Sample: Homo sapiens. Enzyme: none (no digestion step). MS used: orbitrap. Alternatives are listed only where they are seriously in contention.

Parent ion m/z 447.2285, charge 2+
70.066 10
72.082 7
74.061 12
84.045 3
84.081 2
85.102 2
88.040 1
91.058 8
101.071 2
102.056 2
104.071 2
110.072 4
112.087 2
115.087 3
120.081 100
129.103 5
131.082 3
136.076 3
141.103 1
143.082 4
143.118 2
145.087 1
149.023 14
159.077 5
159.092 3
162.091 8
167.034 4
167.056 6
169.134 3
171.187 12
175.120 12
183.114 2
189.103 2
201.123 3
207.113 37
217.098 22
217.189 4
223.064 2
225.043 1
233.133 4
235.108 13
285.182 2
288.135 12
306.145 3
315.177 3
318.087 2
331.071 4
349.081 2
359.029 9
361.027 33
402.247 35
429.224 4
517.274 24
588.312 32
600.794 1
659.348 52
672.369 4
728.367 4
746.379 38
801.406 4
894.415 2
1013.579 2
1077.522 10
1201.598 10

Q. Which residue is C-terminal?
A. Residue: arginine (R).

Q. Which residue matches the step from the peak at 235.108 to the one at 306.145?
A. Observed difference: 71.037. Matching residue: alanine (A). Residue mass: 71.037.

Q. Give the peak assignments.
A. 175.12 [y1 +R], 402.25 [y4 +GGL], 517.27 [y5 +D], 588.31 [y6 +A], 659.35 [y7 +A], 746.38 [y8 +S], 235.11 [b2 +FS], 306.15 [b3 +A], 728.37 [y8-H2O], 217.10 [b2-H2O], 288.14 [b3-H2O], 207.11 [a2], 115.09 [internal AA-CO], 131.08 [internal SA-CO], 143.08 [internal AA], 159.08 [internal SA], 88.04 [immonium D], 112.09 [immonium R-NH3], 120.08 [immonium F]

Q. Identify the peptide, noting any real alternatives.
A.
  FSAADGGLR, probability 99%

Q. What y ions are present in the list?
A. y1, y4, y5, y6, y7 and y8.